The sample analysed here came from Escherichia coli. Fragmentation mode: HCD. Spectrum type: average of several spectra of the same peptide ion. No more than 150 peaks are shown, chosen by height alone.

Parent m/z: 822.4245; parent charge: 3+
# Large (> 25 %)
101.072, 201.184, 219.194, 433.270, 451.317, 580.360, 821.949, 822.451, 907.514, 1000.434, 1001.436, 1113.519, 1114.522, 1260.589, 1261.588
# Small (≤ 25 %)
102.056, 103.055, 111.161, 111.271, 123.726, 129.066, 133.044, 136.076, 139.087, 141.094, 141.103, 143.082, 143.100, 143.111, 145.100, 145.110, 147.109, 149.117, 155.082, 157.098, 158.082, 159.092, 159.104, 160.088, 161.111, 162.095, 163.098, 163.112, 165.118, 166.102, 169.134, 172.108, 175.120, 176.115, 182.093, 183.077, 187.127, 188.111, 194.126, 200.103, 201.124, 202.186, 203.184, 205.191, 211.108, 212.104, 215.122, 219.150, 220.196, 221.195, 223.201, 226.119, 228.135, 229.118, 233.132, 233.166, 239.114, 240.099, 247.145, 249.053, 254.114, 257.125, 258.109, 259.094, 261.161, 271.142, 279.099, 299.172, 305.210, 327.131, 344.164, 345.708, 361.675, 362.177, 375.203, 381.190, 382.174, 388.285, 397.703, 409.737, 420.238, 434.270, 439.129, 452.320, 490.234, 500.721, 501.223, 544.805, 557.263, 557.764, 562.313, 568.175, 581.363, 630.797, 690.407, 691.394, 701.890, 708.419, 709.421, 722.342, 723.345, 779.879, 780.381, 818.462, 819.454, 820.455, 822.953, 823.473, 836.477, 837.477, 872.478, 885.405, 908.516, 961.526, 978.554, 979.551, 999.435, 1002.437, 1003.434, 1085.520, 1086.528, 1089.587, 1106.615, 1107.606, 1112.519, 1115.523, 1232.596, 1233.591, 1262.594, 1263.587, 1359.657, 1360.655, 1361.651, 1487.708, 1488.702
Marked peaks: {"101.072": "immonium Q", "102.056": "immonium E", "133.044": "immonium C(cam)", "136.076": "immonium Y", "143.082": "int(AA)", "172.108": "int(QA-CO)", "200.103": "int(QA)", "201.124": "int(DL-CO)", "219.150": "int(FV-CO)", "228.135": "int(VQ)", "229.118": "int(DL)", "233.166": "int(LF-CO)", "240.099": "int(QE-H2O)", "247.145": "int(FV)", "257.125": "int(QQ)", "258.109": "int(QE)", "261.161": "int(LF)", "271.142": "int(QAA)", "279.099": "int(YD)", "299.172": "int(VQA)", "305.210": "cleaved tag", "345.708": "y3-H2O²⁺", "375.203": "int(FVQ)", "409.737": "y4-H2O²⁺", "433.270": "b1", "434.270": "b1+i", "439.129": "int(C(cam)YD)", "451.317": "y1", "452.320": "y1+i", "544.805": "y7-H2O²⁺", "562.313": "b2", "568.175": "int(EC(cam)YD)", "580.360": "y2", "581.363": "y2+i", "690.407": "y3-H2O", "691.394": "y3-NH3", "708.419": "y3", "709.421": "y3+i", "722.342": "b3", "723.345": "b3+i", "818.462": "y4-H2O", "819.454": "y4-NH3", "820.455": "y4-NH3+i", "836.477": "y4", "837.477": "y4+i", "885.405": "b4", "907.514": "y5", "908.516": "y5+i", "961.526": "y6-NH3", "978.554": "y6", "979.551": "y6+i", "1000.434": "b5", "1001.436": "b5+i", "1002.437": "b5+2i", "1003.434": "b5+3i", "1085.520": "a6", "1086.528": "a6+i", "1089.587": "y7-NH3", "1106.615": "y7", "1107.606": "y7+i", "1113.519": "b6", "1114.522": "b6+i", "1115.523": "b6+2i", "1232.596": "a7", "1233.591": "a7+i", "1260.589": "b7", "1261.588": "b7+i", "1262.594": "b7+2i", "1263.587": "b7+3i", "1359.657": "b8", "1360.655": "b8+i", "1361.651": "b8+2i", "1487.708": "b9", "1488.702": "b9+i"}
Putative IDs:
- (itraq8)-QEC(cam)YDLFVQAAQQEK(itraq8)	99%
PTMs: an iTRAQ 8-plex tag on the N-terminus, carbamidomethylation on C3 and an iTRAQ 8-plex tag on K15
Explained intensity: 64%
Protein: Ribonucleoside-diphosphate reductase 1 subunit beta (nrdB, P69924)
Protein positions: 271-285
Residues whose order the peaks leave open: none